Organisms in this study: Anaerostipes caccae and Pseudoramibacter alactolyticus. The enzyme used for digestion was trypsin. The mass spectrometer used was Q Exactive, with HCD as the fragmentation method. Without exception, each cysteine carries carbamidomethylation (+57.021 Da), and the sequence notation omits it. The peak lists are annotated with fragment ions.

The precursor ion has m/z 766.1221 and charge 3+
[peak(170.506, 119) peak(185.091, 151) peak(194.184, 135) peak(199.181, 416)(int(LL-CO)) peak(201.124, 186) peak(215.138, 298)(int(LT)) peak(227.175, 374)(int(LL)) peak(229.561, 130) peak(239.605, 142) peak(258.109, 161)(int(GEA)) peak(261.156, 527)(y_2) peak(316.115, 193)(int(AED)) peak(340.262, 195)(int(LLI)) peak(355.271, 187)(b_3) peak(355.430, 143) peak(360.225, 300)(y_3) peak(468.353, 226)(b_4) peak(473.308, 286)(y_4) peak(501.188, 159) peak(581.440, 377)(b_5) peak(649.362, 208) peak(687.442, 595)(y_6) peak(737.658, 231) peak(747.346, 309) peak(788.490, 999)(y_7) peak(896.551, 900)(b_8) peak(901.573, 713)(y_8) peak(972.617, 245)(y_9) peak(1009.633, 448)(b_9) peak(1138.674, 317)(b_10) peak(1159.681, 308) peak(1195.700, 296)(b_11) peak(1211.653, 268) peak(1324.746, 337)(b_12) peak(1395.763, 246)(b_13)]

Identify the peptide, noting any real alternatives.
KLLIIAEDIEGEALTTLIVNK, confident, 99%

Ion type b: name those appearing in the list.
b3, b4, b5, b8, b9, b10, b11, b12 and b13.

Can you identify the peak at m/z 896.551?
The identity of the m/z 896.551 peak is b_8: the first 8 residues (KLLIIAED), charge 1+.

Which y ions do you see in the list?
y2, y3, y4, y6, y7, y8 and y9.